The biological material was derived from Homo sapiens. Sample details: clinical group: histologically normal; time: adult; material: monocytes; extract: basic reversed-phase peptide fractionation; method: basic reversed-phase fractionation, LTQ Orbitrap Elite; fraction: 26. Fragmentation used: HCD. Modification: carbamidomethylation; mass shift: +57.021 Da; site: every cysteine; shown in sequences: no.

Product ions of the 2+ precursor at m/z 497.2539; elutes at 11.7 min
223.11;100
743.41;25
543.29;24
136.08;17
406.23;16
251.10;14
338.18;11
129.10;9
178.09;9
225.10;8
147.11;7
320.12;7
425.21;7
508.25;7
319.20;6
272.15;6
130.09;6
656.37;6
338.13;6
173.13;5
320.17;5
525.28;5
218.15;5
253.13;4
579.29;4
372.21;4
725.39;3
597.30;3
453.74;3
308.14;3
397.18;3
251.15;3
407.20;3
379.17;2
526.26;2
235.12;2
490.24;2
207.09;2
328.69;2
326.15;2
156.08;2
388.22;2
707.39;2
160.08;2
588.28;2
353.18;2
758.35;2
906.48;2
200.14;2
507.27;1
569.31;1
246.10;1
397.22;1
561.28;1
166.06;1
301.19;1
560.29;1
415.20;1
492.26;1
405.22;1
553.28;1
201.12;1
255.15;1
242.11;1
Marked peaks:
147.11  y1
218.15  y2
319.20  y3
406.23  y4
543.29  y5
272.15  y5²⁺
656.37  y6
328.69  y6²⁺
743.41  y7
372.21  y7²⁺
453.74  y8²⁺
251.10  b2
338.13  b3
588.28  b5
129.10  y1-H2O
130.09  y1-NH3
200.14  y2-H2O
201.12  y2-NH3
301.19  y3-H2O
388.22  y4-H2O
525.28  y5-H2O
526.26  y5-NH3
725.39  y7-H2O
320.12  b3-H2O
415.20  b8-H2O²⁺
223.11  a2
560.29  a5
207.09  internal HS-H2O
225.10  internal HS
251.15  internal IH
308.14  internal HST-H2O
320.17  internal SIH-H2O
326.15  internal HST
338.18  internal SIH
397.18  internal HSTA
425.21  internal SIHS
136.08  imm(Y)
Likeliest peptide: SYSIHSTAK (0.99)
Modified residues: none | Observed mass: 992.493 Da | Order not fixed by the main ion series: none